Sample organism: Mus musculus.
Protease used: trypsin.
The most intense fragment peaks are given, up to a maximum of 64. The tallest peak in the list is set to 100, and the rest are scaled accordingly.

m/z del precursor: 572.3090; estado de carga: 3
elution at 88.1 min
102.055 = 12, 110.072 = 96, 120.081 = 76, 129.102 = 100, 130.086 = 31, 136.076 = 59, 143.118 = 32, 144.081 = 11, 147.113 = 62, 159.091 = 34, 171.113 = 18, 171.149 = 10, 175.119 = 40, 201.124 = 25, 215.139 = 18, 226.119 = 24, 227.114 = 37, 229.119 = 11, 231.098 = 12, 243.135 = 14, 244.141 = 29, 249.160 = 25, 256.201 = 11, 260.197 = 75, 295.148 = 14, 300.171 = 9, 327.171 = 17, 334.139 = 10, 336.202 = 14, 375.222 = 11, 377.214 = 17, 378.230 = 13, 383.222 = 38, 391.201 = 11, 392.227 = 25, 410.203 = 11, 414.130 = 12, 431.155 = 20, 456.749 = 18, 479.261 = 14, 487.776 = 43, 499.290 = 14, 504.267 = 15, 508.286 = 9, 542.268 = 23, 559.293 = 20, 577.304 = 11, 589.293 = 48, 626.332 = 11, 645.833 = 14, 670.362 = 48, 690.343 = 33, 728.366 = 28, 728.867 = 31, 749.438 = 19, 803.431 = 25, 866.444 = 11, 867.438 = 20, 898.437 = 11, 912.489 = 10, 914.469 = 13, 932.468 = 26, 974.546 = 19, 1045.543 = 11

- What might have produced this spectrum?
  SRPSNKLEIWEDLK (99%)

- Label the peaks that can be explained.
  {"102.06": "immonium E", "129.10": "y1-H2O", "130.09": "y1-NH3", "147.11": "y1", "159.09": "immonium W", "227.11": "b2-NH3", "244.14": "b2", "260.20": "y2", "327.17": "b6-NH3^2+", "375.22": "y3", "383.22": "b7-H2O^2+", "392.23": "b7^2+", "431.16": "WED internal", "456.75": "b8^2+", "504.27": "y4", "542.27": "b5", "670.36": "b6", "690.34": "y5", "728.37": "b12^2+", "728.87": "b12^2+ isotope", "803.43": "y6", "912.49": "b8", "914.47": "y7-H2O", "932.47": "y7"}